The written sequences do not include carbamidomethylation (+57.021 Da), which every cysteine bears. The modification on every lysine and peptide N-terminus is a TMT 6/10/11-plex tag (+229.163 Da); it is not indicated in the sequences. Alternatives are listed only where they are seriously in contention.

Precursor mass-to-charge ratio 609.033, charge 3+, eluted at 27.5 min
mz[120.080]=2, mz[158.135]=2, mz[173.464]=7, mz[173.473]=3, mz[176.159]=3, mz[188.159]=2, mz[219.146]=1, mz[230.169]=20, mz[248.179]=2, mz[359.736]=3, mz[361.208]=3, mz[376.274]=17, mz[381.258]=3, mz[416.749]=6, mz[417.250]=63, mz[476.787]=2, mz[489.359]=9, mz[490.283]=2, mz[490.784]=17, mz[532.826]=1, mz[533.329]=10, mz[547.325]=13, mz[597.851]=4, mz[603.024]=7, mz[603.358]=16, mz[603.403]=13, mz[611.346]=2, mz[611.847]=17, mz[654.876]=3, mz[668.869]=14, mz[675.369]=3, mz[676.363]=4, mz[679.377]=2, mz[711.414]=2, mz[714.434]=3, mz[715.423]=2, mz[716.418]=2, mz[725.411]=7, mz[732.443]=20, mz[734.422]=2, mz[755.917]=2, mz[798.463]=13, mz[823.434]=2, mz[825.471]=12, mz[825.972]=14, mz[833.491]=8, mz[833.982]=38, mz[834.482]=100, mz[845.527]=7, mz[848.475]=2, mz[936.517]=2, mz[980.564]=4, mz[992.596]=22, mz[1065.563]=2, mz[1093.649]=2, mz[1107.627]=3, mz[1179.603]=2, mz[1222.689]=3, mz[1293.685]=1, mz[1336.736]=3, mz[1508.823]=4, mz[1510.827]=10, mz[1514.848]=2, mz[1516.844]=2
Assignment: MKDFIENLK, 99%
Modified residues: only the fixed ones; Theoretical neutral mass: 1824.0788 Da; Cleavages seen: 8 of 8; Species: Chaetomium thermophilum; Residues whose order the peaks leave open: none
Annotation:
| m/z | ion |
|---|---|
| 120.080 | Imm-F |
| 230.169 | tag ion |
| 359.736 | b2^2+ |
| 361.208 | b1 |
| 376.274 | y1 |
| 417.250 | b3^2+ |
| 489.359 | y2 |
| 490.784 | b4^2+ |
| 547.325 | b5^2+ |
| 603.024 | precursor-H2O^3+ |
| 603.358 | precursor-NH3^3+ |
| 603.403 | y3 |
| 611.847 | b6^2+ |
| 668.869 | b7^2+ |
| 714.434 | y4-H2O |
| 715.423 | y4-NH3 |
| 725.411 | b8^2+ |
| 732.443 | y4 |
| 833.491 | b3 |
| 845.527 | y5 |
| 980.564 | b4 |
| 992.596 | y6 |
| 1093.649 | b5 |
| 1107.627 | y7 |
| 1222.689 | b6 |
| 1336.736 | b7 |

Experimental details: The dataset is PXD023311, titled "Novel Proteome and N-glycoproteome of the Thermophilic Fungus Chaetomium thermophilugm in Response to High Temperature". Organism of origin: Thermochaetoides thermophila. Sample details: strain: CGMCC 3.17990; material: mycelium; medium: CCM medium; time: 3 days growth; temperature: 30, 50 and 55 °C mixed in one TMT set; fraction: 17. Proteins were subjected to digestion with trypsin. For these measurements the instrument was Q Exactive Plus and fragmentation was done by HCD.